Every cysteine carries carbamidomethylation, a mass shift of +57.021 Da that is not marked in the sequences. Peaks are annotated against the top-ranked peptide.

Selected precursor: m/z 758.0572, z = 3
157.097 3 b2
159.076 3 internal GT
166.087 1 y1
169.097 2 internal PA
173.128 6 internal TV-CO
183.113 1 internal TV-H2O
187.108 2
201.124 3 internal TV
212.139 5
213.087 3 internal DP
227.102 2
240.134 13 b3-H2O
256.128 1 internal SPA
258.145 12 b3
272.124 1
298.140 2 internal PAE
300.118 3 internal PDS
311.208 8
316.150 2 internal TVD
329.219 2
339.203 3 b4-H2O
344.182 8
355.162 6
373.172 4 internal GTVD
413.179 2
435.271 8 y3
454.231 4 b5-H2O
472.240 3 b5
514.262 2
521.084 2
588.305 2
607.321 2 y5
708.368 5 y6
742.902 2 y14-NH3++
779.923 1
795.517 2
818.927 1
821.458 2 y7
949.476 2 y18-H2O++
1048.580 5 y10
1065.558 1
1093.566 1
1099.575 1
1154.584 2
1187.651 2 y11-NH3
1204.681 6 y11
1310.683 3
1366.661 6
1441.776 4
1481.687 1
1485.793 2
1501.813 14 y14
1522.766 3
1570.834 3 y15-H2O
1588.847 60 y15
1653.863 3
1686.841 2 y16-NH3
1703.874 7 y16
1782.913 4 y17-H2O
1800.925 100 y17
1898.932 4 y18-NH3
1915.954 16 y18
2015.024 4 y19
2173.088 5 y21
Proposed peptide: VGTVDPDSPAERGGLITGDRIF, probability 0.99
Modifications: none
Formula: C98H158N28O34
Theoretical neutral mass: 2271.1495 Da
Cleavages seen: 15 of 21
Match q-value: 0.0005
Protein's organism: Caenorhabditis elegans
Stretches of unproven order: P9-E11, G13-L15, G18-D19, R20-I21

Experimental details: Organism: Caenorhabditis elegans. Experimental condition: strain: syp-4::ha(ie29); gfp::cosa-1(meIs8); genotype: HA-tagged SYP-4, GFP-tagged COSA-1; material: meiotic nuclei from germline; time: young adult (48 hours after L1); medium: peptone-enriched nematode growth medium with E. coli OP50; treatment: bait: anti-HA antibody (SYP-4::HA); extract: anti-HA immunoprecipitation, in-gel digestion. Proteins were digested with chymotrypsin.